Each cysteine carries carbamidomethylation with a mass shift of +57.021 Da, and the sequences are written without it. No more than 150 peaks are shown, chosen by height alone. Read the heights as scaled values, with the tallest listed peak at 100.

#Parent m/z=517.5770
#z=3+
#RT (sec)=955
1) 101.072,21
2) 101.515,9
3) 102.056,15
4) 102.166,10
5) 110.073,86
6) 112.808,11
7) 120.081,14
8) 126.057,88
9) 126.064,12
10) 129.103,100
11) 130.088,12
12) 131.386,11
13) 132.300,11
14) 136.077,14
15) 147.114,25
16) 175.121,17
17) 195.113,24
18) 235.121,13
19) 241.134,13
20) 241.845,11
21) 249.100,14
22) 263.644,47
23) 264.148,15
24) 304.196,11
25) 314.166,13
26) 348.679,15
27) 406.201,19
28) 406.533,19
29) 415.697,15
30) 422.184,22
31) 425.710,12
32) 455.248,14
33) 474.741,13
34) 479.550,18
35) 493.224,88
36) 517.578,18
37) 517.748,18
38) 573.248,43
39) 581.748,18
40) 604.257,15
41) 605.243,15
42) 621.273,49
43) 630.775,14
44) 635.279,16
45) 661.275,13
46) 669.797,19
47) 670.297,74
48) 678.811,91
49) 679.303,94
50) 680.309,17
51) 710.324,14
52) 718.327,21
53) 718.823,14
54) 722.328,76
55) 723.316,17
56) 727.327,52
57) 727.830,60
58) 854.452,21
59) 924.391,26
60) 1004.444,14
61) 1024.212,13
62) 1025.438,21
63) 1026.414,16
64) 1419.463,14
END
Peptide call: PPPPHTSDTQACSR
Match confidence: 99%
Molecular formula: C63H99N21O23S; Theoretical neutral mass: 1549.6943 Da; Share of listed intensity explained: 56%; Cleavages seen: 10 of 13; Taxon: Homo sapiens
Peaks accounted for:
175.121  y1
422.184  y3
493.224  y4
621.273  y5
722.328  y6
924.391  y8
1025.438  y9
581.748  y10(2+)
678.811  y12(2+)
727.327  y13(2+)
195.113  b2
263.644  b5(2+)
314.166  b6(2+)
604.257  y5-17
573.248  y10-17(2+)
669.797  y12-18(2+)
670.297  y12-17(2+)
718.327  y13-18(2+)
348.679  b7-18(2+)
517.578  precursor(3+)
235.121  int(PH)
635.279  int(PPHTSD)
101.072  Imm-Q
110.073  Imm-H
264.148  b5(2+) 13C
718.823  y13-18(2+) 13C
727.830  y13(2+) 13C

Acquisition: The sample was prepared from Homo sapiens. The sample: method: Q Exactive, LC-MS/MS. MS/MS fragmentation: HCD.